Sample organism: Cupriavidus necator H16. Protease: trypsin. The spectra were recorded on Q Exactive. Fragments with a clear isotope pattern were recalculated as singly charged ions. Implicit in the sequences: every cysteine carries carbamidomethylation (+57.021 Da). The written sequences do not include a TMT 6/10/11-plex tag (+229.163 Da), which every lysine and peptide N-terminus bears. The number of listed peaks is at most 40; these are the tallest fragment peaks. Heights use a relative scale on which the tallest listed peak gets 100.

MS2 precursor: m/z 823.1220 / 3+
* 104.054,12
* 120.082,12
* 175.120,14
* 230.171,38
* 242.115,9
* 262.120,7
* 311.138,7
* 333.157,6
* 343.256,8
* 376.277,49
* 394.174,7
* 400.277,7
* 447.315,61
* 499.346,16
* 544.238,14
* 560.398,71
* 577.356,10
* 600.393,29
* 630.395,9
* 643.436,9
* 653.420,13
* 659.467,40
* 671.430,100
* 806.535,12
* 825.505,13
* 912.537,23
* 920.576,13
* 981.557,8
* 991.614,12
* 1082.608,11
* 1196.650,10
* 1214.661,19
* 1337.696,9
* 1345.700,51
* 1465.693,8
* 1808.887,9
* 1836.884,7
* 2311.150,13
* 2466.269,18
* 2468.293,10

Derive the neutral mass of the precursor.
From (m/z − 1.00728) × 3 we get 2466.344 Da.

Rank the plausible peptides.
IGVTAPGSSTNMMANFVLAK [99%]

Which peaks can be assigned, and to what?
104.05 = immonium M; 120.08 = immonium F; 230.17 = whole tag; 242.12 = PGS internal; 262.12 = NF internal; 333.16 = ANF internal; 343.26 = b1; 376.28 = y1; 400.28 = b2; 447.32 = y2; 499.35 = b3; 544.24 = PGSSTN internal; 560.40 = y3; 600.39 = b4; 643.44 = a5; 653.42 = b5-H2O; 659.47 = y4; 671.43 = b5; 806.54 = y5; 825.51 = b7; 912.54 = b8; 920.58 = y6; 981.56 = b9-H2O; 991.61 = y7; 1082.61 = b10-H2O; 1196.65 = b11-H2O; 1214.66 = b11; 1345.70 = b12; 1808.89 = b16

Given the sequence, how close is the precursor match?
Using the theoretical m/z of 823.1200, one obtains an error of +2.5 ppm.